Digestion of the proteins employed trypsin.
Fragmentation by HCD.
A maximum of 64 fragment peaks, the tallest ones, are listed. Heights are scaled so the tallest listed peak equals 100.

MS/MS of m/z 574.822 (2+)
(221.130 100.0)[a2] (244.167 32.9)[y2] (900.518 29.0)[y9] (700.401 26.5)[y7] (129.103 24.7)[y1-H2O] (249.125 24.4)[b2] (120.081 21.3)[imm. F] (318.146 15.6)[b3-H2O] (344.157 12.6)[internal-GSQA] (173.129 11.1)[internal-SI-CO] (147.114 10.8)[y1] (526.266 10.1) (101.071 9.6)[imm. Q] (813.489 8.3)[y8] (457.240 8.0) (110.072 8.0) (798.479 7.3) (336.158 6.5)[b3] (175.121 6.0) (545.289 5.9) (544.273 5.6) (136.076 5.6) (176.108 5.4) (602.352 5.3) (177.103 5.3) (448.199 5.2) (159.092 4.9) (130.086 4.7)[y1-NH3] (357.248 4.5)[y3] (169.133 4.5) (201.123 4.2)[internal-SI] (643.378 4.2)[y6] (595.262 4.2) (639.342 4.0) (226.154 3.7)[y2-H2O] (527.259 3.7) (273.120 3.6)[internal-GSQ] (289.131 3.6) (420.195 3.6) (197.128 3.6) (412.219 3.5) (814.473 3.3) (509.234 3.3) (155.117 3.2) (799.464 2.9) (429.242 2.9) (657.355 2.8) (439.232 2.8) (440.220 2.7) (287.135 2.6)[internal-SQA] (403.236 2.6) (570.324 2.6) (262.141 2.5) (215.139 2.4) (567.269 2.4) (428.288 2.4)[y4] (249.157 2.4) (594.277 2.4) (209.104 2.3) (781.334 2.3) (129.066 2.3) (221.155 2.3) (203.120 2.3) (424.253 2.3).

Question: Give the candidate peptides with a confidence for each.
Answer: TFSIGSQALPK, 0.99